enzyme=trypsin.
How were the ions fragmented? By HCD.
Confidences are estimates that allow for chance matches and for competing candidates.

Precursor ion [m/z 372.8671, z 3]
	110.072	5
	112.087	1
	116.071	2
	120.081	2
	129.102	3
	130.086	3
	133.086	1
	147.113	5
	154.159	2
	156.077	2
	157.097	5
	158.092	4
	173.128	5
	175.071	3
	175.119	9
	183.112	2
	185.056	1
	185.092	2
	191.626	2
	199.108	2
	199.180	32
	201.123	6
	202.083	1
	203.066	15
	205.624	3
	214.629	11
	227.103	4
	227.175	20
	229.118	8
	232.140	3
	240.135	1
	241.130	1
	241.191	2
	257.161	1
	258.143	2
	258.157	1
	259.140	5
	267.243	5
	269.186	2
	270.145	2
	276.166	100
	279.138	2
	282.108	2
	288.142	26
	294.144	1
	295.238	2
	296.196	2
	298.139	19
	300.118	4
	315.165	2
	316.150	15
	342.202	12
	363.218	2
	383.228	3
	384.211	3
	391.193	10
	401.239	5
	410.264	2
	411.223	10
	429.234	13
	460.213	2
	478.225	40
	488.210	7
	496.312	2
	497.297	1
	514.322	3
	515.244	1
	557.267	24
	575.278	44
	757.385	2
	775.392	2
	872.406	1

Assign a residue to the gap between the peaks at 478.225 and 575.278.
The two peaks differ by 97.053; this matches proline (P), residue mass 97.053.

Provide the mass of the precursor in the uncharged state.
Neutral mass = 3 × (m/z − 1.00728) = 1115.579 Da.

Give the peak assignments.
| m/z | ion |
|---|---|
| 175.119 | y1 +R |
| 276.166 | y2 +T |
| 391.193 | y3 +D |
| 478.225 | y4 +S |
| 575.278 | y5 +P |
| 288.142 | y5++ |
| 775.392 | y7 +SL |
| 227.175 | b2 +LL |
| 342.202 | b3 +D |
| 429.234 | b4 +S |
| 158.092 | y1-NH3 |
| 258.157 | y2-H2O |
| 259.140 | y2-NH3 |
| 460.213 | y4-H2O |
| 557.267 | y5-H2O |
| 279.138 | y5-H2O++ |
| 757.385 | y7-H2O |
| 872.406 | y8-H2O |
| 411.223 | b4-H2O |
| 199.180 | a2 |
| 401.239 | a4 |
| 157.097 | int. PS-CO |
| 173.128 | int. SL-CO |
| 175.071 | int. DS-CO |
| 183.112 | int. SL-H2O |
| 185.056 | int. DS-H2O |
| 185.092 | int. PS |
| 201.123 | int. SL |
| 203.066 | int. DS |
| 229.118 | int. LD |
| 282.108 | int. PSD-H2O |
| 298.139 | int. LDS-H2O |
| 300.118 | int. PSD |
| 316.150 | int. LDS |
| 112.087 | imm R-NH3 |

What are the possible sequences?
LLDSLPSDTR (confidence 99%)